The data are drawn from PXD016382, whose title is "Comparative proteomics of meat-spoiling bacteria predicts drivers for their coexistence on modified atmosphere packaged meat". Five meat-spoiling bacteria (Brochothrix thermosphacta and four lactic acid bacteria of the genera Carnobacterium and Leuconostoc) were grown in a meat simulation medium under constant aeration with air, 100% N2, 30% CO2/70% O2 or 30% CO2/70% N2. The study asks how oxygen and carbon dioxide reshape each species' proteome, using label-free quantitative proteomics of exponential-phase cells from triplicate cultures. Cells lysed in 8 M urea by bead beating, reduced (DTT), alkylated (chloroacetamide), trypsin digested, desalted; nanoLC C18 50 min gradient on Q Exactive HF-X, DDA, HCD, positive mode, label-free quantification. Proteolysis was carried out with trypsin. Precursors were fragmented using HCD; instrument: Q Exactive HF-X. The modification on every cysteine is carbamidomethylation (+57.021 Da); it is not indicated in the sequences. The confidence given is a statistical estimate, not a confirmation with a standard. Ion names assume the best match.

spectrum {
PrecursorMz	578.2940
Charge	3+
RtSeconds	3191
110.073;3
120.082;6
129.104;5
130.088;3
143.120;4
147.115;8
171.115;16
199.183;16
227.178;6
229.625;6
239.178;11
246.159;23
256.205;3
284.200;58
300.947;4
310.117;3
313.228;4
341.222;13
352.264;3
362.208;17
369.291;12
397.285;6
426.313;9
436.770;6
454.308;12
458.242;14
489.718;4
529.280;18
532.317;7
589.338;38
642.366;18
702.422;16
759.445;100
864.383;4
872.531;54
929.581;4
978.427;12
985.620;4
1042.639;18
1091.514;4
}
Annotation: 246.159 = y2 | 458.242 = y4 | 229.625 = y4^2 | 529.280 = y5 | 642.366 = y6 | 864.383 = b7 | 978.427 = b8 | 489.718 = b8^2 | 1091.514 = b9 | 110.073 = imm H | 120.082 = imm F
Peptide call: LYHDMGFNILAPDAR (confidence 90%)
PTMs: none
Calculated mass: 1731.8403 Da
Share of listed intensity explained: 20%
Backbone bonds with an ion: 6 of 14
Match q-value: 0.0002
Protein: Alpha/beta hydrolase (RAK27_16000, A0AAW9K2T4)
Residues: 112-126
Taxon: Carnobacterium maltaromaticum
Likely co-fragmented peptide: IGIIGLGGISQK (2+), giving 147.115 = y1 | 171.115 = b2 | 284.200 = b3 | 362.208 = y3 | 397.285 = b4 | 454.308 = b5 | 532.317 = y5 | 589.338 = y6 | 702.422 = y7 | 759.445 = y8 | 872.531 = y9 | 985.620 = y10 | 1042.639 = y11